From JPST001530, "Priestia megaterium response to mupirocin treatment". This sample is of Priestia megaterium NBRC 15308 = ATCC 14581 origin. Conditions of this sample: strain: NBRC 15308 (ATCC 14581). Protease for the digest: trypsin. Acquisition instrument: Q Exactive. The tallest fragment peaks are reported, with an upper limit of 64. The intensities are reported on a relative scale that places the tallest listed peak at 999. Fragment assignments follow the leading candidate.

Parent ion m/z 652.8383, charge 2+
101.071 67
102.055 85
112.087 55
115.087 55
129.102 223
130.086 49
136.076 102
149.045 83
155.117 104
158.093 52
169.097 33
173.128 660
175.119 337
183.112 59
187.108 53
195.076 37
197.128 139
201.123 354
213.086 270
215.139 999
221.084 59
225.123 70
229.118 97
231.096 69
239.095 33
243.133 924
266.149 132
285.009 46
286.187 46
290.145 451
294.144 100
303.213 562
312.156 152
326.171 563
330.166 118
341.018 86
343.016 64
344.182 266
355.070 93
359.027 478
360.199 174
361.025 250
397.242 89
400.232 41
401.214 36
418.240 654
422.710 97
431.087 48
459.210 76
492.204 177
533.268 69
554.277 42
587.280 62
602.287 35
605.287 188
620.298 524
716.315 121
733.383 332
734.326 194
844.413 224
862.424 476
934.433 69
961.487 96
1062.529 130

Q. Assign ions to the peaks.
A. 303.213 -> y2 +RK; 418.240 -> y3 +D; 533.268 -> y4 +D; 620.298 -> y5 +S; 733.383 -> y6 +I; 862.424 -> y7 +E; 961.487 -> y8 +V; 243.133 -> b2 +IE; 344.182 -> b3 +T; 129.102 -> y1-H2O; 130.086 -> y1-NH3; 286.187 -> y2-NH3; 400.232 -> y3-H2O; 401.214 -> y3-NH3; 602.287 -> y5-H2O; 844.413 -> y7-H2O; 422.710 -> y7-H2O(2+); 225.123 -> b2-H2O; 326.171 -> b3-H2O; 554.277 -> b5-H2O; 215.139 -> a2; 173.128 -> TV-CO internal; 183.112 -> TV-H2O internal; 201.123 -> TV internal; 213.086 -> ET-H2O internal; 229.118 -> VE internal; 231.096 -> ET internal; 312.156 -> ETV-H2O internal; 330.166 -> ETV internal; 459.210 -> ETVE internal; 102.055 -> Imm-E; 112.087 -> Imm-R-NH3

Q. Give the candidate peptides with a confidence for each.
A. IETVEISDDRK
Est. probability: 99%